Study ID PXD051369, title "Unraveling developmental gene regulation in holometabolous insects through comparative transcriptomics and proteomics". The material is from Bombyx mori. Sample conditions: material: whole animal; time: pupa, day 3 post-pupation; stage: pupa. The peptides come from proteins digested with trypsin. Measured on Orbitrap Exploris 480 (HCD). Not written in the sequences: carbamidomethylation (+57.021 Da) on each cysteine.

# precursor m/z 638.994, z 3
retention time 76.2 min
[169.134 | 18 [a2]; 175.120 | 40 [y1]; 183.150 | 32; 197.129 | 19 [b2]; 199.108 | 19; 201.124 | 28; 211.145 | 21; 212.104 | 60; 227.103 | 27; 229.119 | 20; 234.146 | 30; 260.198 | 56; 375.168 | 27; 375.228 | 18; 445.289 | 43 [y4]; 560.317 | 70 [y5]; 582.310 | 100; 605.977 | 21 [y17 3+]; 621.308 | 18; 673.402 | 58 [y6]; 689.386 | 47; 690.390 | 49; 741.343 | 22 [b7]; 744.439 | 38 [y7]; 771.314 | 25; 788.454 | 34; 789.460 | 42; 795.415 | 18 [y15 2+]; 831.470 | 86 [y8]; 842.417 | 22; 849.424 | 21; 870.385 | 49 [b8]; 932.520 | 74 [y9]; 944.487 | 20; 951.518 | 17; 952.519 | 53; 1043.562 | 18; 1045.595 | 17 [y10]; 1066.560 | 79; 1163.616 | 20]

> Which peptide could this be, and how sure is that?
VPEATQDELTSALDAAKR, fairly confident
Further peaks fit a co-eluting peptide: LPNYVTNVDLK (2+), giving 211.145 -> b2; 260.198 -> y2; 375.228 -> y3; 689.386 -> y6; 788.454 -> y7; 951.518 -> y8